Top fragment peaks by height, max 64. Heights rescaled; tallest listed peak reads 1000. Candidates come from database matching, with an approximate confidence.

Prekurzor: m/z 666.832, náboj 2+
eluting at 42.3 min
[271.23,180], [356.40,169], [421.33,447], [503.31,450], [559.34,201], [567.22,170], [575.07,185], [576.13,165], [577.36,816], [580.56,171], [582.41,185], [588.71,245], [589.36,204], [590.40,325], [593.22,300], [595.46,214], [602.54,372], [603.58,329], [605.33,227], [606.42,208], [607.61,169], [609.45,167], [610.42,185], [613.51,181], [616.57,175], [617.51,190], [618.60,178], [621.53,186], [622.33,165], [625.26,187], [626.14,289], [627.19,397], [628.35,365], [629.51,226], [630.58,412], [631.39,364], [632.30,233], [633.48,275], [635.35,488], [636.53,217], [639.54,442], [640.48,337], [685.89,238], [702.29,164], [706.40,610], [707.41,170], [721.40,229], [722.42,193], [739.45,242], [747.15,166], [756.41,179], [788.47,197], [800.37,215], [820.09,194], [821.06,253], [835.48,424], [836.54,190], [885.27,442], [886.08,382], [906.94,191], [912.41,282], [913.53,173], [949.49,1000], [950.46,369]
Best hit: GVNINEEGVM(+15.99)VR
Estimated confidence: very high
PTMs: oxidation on M10
Elemental formula: C54H93N17O20S
Backbone bonds with an ion: 6 of 11
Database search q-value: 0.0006
Protein: Adhesin (PP_0765, Q88PT3)
Position in protein: 276-287
Observed mass: 1331.649 Da
Order taken from the database: G1-N3, G8-V9, M10-R12
What each peak is: y3 +M(+15.99)VR at 421.33; y5 +GV at 577.36; y6 +E at 706.40; y7 +E at 835.48; y8 +N at 949.49; b3 +GVN at 271.23; b7 at 756.41; b9 +GV at 912.41; y5-H2O at 559.34; y6 isotope at 707.41; y7 isotope at 836.54; b9 isotope at 913.53; y8 isotope at 950.46

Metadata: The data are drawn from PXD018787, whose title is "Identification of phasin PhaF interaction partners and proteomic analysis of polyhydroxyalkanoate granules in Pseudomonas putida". The specimen is from Pseudomonas putida KT2440. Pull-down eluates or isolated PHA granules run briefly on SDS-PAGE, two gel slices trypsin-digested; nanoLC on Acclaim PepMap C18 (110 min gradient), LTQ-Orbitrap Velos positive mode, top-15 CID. Recorded for this sample: strain: KT2440; material: soluble cell lysate, Ni-Sepharose eluate; treatment: His6-PhaF bait pull-down; medium: M63 nitrogen-limited minimal medium with 15 mM sodium octanoate; time: 24 hours; extract: Ni-Sepharose affinity elution. Digestion: trypsin. For these measurements the instrument was LTQ Orbitrap Velos and fragmentation was done by CID. Fragment m/z values are accurate only to about 0.5.